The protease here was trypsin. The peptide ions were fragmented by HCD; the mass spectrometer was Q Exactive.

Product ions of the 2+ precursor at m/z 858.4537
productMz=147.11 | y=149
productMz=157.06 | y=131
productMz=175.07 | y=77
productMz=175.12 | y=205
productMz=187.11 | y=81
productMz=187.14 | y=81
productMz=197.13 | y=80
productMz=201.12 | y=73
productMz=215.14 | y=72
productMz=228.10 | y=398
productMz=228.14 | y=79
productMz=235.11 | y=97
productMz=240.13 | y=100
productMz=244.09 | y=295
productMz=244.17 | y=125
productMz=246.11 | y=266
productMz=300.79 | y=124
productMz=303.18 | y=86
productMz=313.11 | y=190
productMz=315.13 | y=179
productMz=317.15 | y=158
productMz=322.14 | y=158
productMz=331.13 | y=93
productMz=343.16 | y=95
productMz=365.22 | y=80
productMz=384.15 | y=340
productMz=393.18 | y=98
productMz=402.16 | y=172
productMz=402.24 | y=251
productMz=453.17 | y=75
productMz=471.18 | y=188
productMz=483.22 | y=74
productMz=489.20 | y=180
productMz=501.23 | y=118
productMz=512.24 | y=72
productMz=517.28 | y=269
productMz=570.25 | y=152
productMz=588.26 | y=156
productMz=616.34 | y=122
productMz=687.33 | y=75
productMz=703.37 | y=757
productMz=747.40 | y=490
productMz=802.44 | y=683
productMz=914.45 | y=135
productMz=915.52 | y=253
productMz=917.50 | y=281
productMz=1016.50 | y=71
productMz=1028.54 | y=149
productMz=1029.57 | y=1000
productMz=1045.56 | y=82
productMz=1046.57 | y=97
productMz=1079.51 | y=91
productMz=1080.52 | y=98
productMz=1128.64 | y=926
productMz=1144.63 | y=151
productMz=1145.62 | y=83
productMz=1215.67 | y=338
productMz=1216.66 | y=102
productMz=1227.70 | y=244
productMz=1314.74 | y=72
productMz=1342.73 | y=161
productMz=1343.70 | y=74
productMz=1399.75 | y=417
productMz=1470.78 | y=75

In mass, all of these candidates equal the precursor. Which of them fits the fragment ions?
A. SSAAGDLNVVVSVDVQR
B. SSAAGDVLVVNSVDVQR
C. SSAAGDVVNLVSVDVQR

Candidate C, SSAAGDVVNLVSVDVQR.

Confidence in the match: very high
Interpreted peaks:
y9	1029.57
y10	1128.64
y6	703.37
y7	802.44
y13	1399.75
b3-H2O	228.10
int. AGD	244.09
y4	517.28
b3	246.11
y8	915.52
y3	402.24
y11	1227.70
y1	175.12
b6-H2O	471.18
b6	489.20
int. AAGD	315.13
y12	1342.73
b4	317.15
b7	588.26
b7-H2O	570.25
b10	914.45
b2-H2O	157.06
y5	616.34
int. DVQ	343.16
y2	303.18
int. VS	187.11
int. NL	228.14
b2	175.07
b8	687.33
y14	1470.78